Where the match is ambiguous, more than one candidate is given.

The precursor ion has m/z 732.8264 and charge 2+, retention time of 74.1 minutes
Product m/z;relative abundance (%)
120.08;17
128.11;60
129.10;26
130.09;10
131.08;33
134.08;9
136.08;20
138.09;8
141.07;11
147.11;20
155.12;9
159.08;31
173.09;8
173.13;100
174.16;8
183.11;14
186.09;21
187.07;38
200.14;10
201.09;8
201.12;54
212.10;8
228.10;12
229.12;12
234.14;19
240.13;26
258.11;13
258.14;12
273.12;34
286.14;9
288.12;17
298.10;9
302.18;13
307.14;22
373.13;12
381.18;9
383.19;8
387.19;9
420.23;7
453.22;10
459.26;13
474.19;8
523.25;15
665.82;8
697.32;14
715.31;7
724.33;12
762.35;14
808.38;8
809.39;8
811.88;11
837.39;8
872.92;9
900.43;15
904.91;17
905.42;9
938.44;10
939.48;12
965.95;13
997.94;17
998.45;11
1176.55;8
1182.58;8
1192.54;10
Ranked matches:
1. [Carbamidomethyl]-TNYEGPYYIC[Carbamidomethyl]K 0.85
2. other 0.15
PTMs: carbamidomethylation on the N-terminus and carbamidomethylation on C10
Calculated monoisotopic mass: 1463.6391 Da
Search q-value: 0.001
Organism: Homo sapiens
Precursor neutral mass: 1463.638 Da
Residues whose order the peaks leave open: Y3-E4, G5-Y8
Peak annotations: 273.12: b2 | 131.08: a1 | 159.08: b1 | 129.10: y1-H2O | 307.14: y2 | 147.11: y1 | 136.08: imm(Y) | 900.43: y7 | 130.09: y1-NH3 | 1192.54: y9 | 420.23: y3

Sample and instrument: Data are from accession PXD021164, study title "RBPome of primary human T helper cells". This sample is of Homo sapiens origin. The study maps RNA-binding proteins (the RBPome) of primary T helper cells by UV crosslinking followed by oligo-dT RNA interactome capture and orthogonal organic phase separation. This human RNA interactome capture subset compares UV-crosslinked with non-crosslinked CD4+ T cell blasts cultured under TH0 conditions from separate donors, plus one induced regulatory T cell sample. Conditions of this sample: material: induced regulatory CD4+ T cells; treatment: UV crosslinking; extract: oligo-dT RNA interactome capture eluate, RNase treated. The proteins had been digested by trypsin. Setup: Q Exactive HF, HCD.